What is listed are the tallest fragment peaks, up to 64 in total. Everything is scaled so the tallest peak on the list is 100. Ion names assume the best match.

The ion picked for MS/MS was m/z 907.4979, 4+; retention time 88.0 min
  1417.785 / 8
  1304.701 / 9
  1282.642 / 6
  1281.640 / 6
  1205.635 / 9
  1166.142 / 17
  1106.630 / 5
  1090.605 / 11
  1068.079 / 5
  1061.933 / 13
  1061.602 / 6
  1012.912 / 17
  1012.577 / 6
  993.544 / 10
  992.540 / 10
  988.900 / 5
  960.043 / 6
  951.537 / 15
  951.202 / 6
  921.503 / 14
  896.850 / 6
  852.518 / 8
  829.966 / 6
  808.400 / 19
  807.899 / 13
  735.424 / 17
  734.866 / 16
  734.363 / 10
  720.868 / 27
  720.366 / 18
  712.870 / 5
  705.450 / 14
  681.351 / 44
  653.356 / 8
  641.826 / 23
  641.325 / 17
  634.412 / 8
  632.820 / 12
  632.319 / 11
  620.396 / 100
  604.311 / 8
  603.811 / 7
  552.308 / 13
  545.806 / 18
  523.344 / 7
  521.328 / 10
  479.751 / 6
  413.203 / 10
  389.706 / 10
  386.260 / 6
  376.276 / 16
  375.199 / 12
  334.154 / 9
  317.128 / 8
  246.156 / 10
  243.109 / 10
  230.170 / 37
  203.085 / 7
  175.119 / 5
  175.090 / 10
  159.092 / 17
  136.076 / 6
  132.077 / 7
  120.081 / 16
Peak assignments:
120.081	immonium F
136.076	immonium Y
175.090	a2
175.119	y1
203.085	b2
230.170	intact tag
246.156	y2
317.128	b3
375.199	y3
413.203	int(PVTD)
545.806	y8^2
634.412	int(LYK(+229.16))
705.450	int(ALYK(+229.16))
829.966	y13^2
896.850	y20^3
951.202	y21^3
951.537	y15-17^2
960.043	y15^2
988.900	y22^3
1012.577	y23^3
1012.912	y23^3 M+1
1061.602	y24^3
1061.933	y24^3 M+1
1068.079	y17^2
1090.605	y8
1166.142	y19^2
1205.635	y9
1304.701	y10
1417.785	y11
Leading candidate: MANQFALYK(+229.16)PVTDLFLQLVDSGK(+229.16)VDEAR (very high)
PTMs: a TMT 6/10/11-plex tag on K9 and a TMT 6/10/11-plex tag on K23
Chemical formula: C159[13C]8H266N38[15N]2O47S
Intensity explained: 37%
Backbone bonds with an ion: 18 of 27
From protein: Leucine-rich PPR motif-containing protein, mitochondrial (Lrpprc, Q6PB66)
Protein's organism: Mus musculus
Precursor neutral mass: 3625.962 Da

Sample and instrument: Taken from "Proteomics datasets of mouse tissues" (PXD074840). The sample was obtained from Mus musculus. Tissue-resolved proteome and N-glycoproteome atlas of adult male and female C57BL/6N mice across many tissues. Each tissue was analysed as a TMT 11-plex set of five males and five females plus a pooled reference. Conditions of this sample: strain: C57BL/6N; sex: male and female mixed in TMT set. The protease used was trypsin. Acquisition: HCD on Orbitrap Exploris 240.